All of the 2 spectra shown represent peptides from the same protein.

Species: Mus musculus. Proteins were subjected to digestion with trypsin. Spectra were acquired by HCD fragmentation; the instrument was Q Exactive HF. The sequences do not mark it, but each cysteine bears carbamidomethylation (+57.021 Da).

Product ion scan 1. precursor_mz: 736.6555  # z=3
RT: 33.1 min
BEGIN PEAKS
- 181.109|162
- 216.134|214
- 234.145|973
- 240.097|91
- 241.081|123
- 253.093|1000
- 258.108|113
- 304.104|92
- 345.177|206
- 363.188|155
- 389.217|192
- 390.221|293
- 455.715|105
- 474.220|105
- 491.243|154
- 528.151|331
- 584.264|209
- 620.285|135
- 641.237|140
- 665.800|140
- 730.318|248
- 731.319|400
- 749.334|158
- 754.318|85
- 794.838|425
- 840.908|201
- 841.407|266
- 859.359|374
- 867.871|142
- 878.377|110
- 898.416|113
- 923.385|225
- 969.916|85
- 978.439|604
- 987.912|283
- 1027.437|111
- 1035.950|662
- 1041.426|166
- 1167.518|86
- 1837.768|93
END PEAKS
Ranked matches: {"HDCDLLREQYEEEQESK": "very high"}
Peak identities: 216.134 [y2-H2O]; 234.145 [y2]; 240.097 [EQ-H2O internal]; 253.093 [b2]; 258.108 [EQ internal]; 345.177 [y3-H2O]; 363.188 [y3]; 455.715 [b7(2+)]; 474.220 [y4-NH3]; 491.243 [y4]; 528.151 [b4]; 584.264 [b9(2+)]; 620.285 [y5]; 641.237 [b5]; 665.800 [b10(2+)]; 730.318 [b11(2+)]; 731.319 [y6-H2O]; 749.334 [y6]; 754.318 [b6]; 794.838 [b12(2+)]; 840.908 [y13(2+)]; 841.407 [y13(2+) isotope]; 859.359 [b13(2+)]; 878.377 [y7]; 898.416 [y14(2+)]; 923.385 [b14(2+)]; 969.916 [y15-NH3(2+)]; 978.439 [y15(2+)]; 987.912 [b15(2+)]; 1027.437 [y16-NH3(2+)]; 1035.950 [y16(2+)]; 1041.426 [y8]; 1167.518 [b9]

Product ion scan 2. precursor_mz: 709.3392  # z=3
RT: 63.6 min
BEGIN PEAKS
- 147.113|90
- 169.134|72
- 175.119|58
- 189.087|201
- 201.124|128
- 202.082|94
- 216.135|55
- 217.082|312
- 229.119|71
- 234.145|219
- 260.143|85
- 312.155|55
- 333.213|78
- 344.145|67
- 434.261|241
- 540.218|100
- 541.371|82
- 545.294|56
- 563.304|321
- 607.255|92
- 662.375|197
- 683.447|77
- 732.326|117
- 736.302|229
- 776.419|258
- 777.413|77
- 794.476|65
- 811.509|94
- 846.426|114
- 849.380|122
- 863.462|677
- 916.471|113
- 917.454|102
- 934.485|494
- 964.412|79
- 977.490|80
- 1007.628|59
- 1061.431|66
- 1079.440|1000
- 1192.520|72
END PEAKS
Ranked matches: {"SEMKMEIDDLASNVETVSK": "very high"}
Peak identities: 147.113 [y1]; 189.087 [a2]; 201.124 [TV internal]; 202.082 [SN internal]; 216.135 [y2-H2O]; 217.082 [b2]; 229.119 [ID internal]; 234.145 [y2]; 260.143 [MK internal]; 333.213 [y3]; 344.145 [IDD internal]; 434.261 [y4]; 540.218 [b9(2+)]; 545.294 [y5-H2O]; 563.304 [y5]; 607.255 [b5]; 662.375 [y6]; 736.302 [b6]; 776.419 [y7]; 846.426 [y8-NH3]; 849.380 [b7]; 916.471 [y9-H2O]; 917.454 [y9-NH3]; 934.485 [y9]; 964.412 [b8]; 1061.431 [b9-H2O]; 1079.440 [b9]; 1192.520 [b10]
Further peaks fit a co-eluting peptide: VAAENMYGVGEPVQAAPIIAK (3+), giving 541.371 [y5]; 683.447 [y7]; 811.509 [y8]; 1007.628 [y10]

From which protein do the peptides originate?
Myosin-2 (Myh2, G3UW82).